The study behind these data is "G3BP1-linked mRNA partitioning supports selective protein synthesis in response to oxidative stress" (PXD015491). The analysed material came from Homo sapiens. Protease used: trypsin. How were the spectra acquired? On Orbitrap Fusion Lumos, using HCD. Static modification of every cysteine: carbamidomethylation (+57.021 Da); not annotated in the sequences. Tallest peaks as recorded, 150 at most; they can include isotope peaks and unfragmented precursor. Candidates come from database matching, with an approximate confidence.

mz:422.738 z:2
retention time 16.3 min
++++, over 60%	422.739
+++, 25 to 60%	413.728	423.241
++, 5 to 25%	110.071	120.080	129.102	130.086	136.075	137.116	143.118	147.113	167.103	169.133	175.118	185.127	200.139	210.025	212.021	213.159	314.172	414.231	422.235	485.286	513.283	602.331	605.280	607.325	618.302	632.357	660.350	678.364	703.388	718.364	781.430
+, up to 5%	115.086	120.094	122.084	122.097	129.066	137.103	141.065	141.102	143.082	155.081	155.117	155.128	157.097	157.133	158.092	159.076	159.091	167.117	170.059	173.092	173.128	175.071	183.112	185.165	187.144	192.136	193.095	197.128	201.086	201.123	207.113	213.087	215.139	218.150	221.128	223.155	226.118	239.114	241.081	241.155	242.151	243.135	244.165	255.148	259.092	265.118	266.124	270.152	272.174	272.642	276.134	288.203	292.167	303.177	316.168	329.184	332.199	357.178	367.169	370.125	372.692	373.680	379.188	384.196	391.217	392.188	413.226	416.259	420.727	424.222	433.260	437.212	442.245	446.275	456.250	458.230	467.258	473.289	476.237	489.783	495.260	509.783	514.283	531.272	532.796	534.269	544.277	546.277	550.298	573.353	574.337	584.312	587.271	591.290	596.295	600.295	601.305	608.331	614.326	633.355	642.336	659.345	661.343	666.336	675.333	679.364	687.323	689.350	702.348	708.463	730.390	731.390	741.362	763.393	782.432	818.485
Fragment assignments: y1 +R[+10.0083] = 185.13; y2 +F = 332.20; y4 +FA = 550.30; y5 +G = 607.33; y6 +A = 678.36; b4 = 442.25; b5 +A = 513.28; b6 +F = 660.35; y1-H2O = 167.12; b2-NH3 = 221.13; b6-H2O = 642.34; a5 = 485.29; a6 = 632.36; parent++ = 422.74; int AGF = 276.13; immonium F = 120.08; parent++ iso1 = 423.24; b5 iso1 = 514.28; y5 iso1 = 608.33; a6 iso1 = 633.36; y6 iso1 = 679.36
Peptide call: R[+10.0083]AGFAFR[+10.0083] (secure, 99%)
PTMs: a heavy SILAC label on R1 and a heavy SILAC label on R7
Calculated monoisotopic mass: 843.4618 Da
Bond coverage: 6 of 6
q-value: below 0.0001
Protein: Unconventional myosin-Id (MYO1D, O94832)
Residues: 623-629
Order not fixed by the main ion series: none